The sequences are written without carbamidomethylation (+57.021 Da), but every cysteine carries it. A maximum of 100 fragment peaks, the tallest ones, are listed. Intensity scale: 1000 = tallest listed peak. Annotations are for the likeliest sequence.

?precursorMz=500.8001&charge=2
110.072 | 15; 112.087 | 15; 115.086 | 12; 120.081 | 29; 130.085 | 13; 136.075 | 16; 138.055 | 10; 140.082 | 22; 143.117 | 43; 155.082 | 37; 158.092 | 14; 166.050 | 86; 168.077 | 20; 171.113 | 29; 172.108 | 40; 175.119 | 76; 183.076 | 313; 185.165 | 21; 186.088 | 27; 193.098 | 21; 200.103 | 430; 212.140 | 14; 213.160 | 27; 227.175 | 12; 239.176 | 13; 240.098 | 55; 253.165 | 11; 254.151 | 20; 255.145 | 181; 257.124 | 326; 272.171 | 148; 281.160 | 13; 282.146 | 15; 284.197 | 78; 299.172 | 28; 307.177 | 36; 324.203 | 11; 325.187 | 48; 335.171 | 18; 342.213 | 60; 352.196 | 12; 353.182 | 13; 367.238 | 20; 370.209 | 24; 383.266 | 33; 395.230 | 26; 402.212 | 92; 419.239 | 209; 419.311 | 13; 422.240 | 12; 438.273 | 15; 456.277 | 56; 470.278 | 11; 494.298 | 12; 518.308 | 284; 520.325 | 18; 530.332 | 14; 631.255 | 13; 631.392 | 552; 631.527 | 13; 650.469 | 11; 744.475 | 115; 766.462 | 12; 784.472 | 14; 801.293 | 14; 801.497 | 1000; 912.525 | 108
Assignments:
m/z 175.119: y1 +R
m/z 272.171: y2 +P
m/z 419.239: y3 +F
m/z 518.308: y4 +V
m/z 631.392: y5 +L
m/z 744.475: y6 +I
m/z 801.497: y7 +G
m/z 200.103: b2 +AQ
m/z 257.124: b3 +G
m/z 370.209: b4 +I
m/z 158.092: y1-NH3
m/z 255.145: y2-NH3
m/z 402.212: y3-NH3
m/z 784.472: y7-NH3
m/z 912.525: y8-NH3
m/z 183.076: b2-NH3
m/z 240.098: b3-NH3
m/z 352.196: b4-H2O
m/z 353.182: b4-NH3
m/z 172.108: a2
m/z 342.213: a4
m/z 143.117: internal GI-CO
m/z 171.113: internal GI
m/z 185.165: internal LV-CO
m/z 186.088: internal QG
m/z 213.160: internal LV
m/z 227.175: internal IL
m/z 284.197: internal GIL
m/z 299.172: internal QGI
m/z 383.266: internal GILV
m/z 112.087: imm(R-NH3)
m/z 120.081: imm(F)
Best match: AQGILVFPR [99%]
PTMs: none
Calculated monoisotopic mass: 999.5866 Da
Precursor error: -0.9 ppm
Bonds covered: 7 of 8
Organism: Cupriavidus metallidurans
Precursor neutral mass: 999.586 Da

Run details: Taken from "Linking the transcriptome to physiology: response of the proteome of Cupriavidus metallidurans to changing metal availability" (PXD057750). Taxonomy: Cupriavidus metallidurans CH34. Recorded for this sample: medium: Tris-buffered mineral salt medium with sodium gluconate. Cleavage enzyme: trypsin. The spectra come from Orbitrap Exploris 480, and fragmentation was by HCD.